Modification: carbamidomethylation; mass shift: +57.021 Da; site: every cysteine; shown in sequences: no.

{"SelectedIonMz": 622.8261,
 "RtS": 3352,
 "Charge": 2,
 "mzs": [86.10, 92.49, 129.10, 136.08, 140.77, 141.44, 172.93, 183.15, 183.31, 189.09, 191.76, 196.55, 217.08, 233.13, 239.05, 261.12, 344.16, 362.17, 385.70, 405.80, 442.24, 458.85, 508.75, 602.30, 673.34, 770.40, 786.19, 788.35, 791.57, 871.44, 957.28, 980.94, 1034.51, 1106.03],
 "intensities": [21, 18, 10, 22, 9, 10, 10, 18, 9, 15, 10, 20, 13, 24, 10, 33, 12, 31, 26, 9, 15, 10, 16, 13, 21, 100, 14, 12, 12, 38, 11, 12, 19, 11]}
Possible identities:
* IPYTPAAVCPR 99%
Intensity explained: 62%
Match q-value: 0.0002
Protein match: UDP-glucose 6-dehydrogenase (UGDH, A0A671TG73)
Protein positions: 473-483
Protein's organism: Sparus aurata
Residues the ladder does not order: I1-P2, A7-R11
Fragment annotation: 602.30: y5, 673.34: y6, 770.40: y7, 385.70: y7^2, 871.44: y8, 1034.51: y9, 508.75: y9-H2O^2, 183.15: a2, 233.13: internal PY-CO, 261.12: internal PY, 344.16: internal PYT-H2O, 362.17: internal PYT, 86.10: imm. L/I, 136.08: imm. Y

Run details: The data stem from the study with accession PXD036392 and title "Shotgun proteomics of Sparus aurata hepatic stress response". The sample was sourced from Sparus aurata. The sample: material: liver; trial: net handling; time: 45 days. Digestion protease: trypsin. Data were collected on Q Exactive.